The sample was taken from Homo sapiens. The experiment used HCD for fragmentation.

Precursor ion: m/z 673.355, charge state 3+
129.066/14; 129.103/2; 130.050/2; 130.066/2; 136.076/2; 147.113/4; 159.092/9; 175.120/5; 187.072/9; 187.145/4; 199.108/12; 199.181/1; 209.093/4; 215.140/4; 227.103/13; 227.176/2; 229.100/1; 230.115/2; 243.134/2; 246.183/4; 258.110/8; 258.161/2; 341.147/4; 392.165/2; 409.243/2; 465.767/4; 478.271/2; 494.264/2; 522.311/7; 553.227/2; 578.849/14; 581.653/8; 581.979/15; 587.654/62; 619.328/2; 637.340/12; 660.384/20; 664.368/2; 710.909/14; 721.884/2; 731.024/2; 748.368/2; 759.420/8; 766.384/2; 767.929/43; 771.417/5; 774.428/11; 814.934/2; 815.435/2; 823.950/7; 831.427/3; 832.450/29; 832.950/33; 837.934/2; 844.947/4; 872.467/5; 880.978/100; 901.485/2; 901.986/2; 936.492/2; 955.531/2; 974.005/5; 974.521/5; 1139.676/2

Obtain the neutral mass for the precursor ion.
2017.043 Da, i.e. (m/z − 1.00728) × 3.

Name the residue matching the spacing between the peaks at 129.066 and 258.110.
The peaks are 129.044 apart, matching glutamate (E) with residue mass 129.043.

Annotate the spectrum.
y1 175.120, y6 774.428, y7++ 465.767, y8++ 522.311, y9++ 578.849, y10++ 660.384, y11++ 710.909, y12++ 767.929, y13++ 832.450, y14++ 880.978, y14+++ 587.654, y16++ 974.005, b2 129.066, b3 258.110, y9-NH3 1139.676, y12-NH3++ 759.420, y14-NH3++ 872.467, y15-H2O++ 936.492, a3 230.115, internal GE 187.072, internal EP-CO 199.108, internal IL-CO 199.181, internal EP-H2O 209.093, internal EP 227.103, internal IL 227.176, internal PEN 341.147, imm. Y 136.076, y13++ isotope 832.950

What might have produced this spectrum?
AGEPENTYILRPVFQQR (99%)